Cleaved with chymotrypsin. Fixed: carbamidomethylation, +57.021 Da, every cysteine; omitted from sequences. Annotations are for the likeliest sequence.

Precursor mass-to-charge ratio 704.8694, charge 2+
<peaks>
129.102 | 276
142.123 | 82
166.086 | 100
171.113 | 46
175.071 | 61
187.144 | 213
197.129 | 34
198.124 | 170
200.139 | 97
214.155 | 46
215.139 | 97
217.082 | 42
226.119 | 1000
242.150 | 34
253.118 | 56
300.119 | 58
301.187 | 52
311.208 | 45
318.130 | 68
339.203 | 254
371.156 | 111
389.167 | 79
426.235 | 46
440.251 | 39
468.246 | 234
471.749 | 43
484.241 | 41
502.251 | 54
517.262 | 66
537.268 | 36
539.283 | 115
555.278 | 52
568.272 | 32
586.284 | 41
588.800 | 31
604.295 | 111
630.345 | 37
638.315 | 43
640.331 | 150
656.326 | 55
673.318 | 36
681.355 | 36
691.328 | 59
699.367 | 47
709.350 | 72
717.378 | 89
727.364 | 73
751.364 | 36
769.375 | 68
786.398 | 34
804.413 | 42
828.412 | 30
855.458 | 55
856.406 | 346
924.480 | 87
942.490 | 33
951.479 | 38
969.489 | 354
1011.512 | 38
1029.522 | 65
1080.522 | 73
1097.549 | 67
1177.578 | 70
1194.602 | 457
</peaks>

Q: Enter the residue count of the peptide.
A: 13 residues long.

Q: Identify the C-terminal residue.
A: F (phenylalanine).

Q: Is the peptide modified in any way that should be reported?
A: The answer is no.

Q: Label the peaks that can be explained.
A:
166.09 → y1 +F
253.12 → y2 +S
468.25 → y4 +KS
539.28 → y5 +A
640.33 → y6 +T
769.38 → y7 +E
856.41 → y8 +S
969.49 → y9 +I
1097.55 → y10 +Q
1194.60 → y11 +P
215.14 → b2 +IT
440.25 → b4 +PQ
751.36 → y7-H2O
951.48 → y9-H2O
1080.52 → y10-NH3
1177.58 → y11-NH3
588.80 → y11-H2O^2
197.13 → b2-H2O
187.14 → a2
175.07 → SS internal
198.12 → PQ-CO internal
200.14 → AK internal
214.16 → QI-CO internal
217.08 → SE internal
226.12 → PQ internal
242.15 → QI internal
300.12 → SET-H2O internal
301.19 → TAK internal
318.13 → SET internal
339.20 → PQI internal
389.17 → SETA internal
426.24 → PQIS internal
555.28 → PQISE internal
656.33 → PQISET internal

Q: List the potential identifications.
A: ITPQISETAKSSF
Confidence in the match: 99%

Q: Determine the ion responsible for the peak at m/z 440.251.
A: The peak at m/z 440.251 is the ion b4, which here means the first 4 residues (ITPQ), charge 1+.

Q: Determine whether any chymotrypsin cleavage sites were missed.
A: No missed cleavages.